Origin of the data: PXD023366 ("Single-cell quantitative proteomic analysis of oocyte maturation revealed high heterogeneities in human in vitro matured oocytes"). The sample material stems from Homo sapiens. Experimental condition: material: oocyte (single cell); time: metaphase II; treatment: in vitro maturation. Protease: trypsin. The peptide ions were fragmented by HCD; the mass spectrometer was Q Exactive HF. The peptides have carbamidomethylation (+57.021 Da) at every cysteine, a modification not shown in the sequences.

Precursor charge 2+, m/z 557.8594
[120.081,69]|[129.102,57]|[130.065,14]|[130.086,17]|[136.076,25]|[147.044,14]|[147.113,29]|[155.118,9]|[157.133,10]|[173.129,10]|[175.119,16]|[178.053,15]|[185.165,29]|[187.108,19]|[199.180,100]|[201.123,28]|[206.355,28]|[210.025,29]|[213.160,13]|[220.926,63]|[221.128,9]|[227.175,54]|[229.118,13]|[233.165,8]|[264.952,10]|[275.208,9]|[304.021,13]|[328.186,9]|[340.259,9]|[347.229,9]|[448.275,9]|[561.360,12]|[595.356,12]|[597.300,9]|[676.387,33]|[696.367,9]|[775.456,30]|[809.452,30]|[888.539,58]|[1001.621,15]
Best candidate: LLLVDLTSLK
P(correct): 0.99
Mods: none
Calculated monoisotopic mass: 1113.7009 Da
Precursor error: +3.0 ppm
Intensity explained: 46%
Cleavages seen: 8 of 9
From protein: Proto-oncogene serine/threonine-protein kinase mos (MOS, P00540)
Location: 333-342
Neutral mass: 1113.704 Da
Order not fixed by the main ion series: S8-L9
Labelled peaks: 147.113 [y1], 347.229 [y3], 448.275 [y4], 561.360 [y5], 676.387 [y6], 775.456 [y7], 888.539 [y8], 1001.621 [y9], 227.175 [b2], 340.259 [b3], 129.102 [y1-H2O], 130.086 [y1-NH3], 199.180 [a2], 328.186 [internal-LVD]